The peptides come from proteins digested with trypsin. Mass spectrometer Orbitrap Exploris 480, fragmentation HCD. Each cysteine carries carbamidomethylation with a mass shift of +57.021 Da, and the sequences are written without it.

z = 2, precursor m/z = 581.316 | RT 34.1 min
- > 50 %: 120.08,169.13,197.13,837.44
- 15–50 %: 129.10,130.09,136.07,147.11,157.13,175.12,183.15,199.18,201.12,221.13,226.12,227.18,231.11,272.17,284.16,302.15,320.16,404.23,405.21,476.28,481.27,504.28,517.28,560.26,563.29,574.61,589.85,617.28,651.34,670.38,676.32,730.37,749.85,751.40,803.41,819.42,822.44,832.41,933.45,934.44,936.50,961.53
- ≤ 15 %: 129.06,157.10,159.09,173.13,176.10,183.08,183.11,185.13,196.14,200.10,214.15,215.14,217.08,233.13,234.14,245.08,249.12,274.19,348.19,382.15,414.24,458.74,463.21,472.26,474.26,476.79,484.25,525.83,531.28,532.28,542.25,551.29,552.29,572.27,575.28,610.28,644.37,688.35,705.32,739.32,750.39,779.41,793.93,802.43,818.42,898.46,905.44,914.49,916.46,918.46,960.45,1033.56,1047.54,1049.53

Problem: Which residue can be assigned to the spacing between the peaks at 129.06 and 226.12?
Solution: A gap of 97.06 fits proline (P), residue mass 97.05.

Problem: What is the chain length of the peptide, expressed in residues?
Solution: 12 residues long.

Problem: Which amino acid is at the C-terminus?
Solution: It is lysine (K).

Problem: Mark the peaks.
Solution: 147.11 [y1], 234.14 [y2], 348.19 [y3], 405.21 [y4], 504.28 [y5], 651.34 [y6], 837.44 [y8], 936.50 [y9], 1033.56 [y10], 517.28 [y10^2], 129.06 [b2], 226.12 [b3], 129.10 [y1-H2O], 130.09 [y1-NH3], 284.16 [internal PVS], 120.08 [F immonium]

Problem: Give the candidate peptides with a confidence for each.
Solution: GAPVSVFVGNSK
Assignment confidence: almost certain, 99%

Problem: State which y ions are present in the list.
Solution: y1, y2, y3, y4, y5, y6, y8, y9 and y10.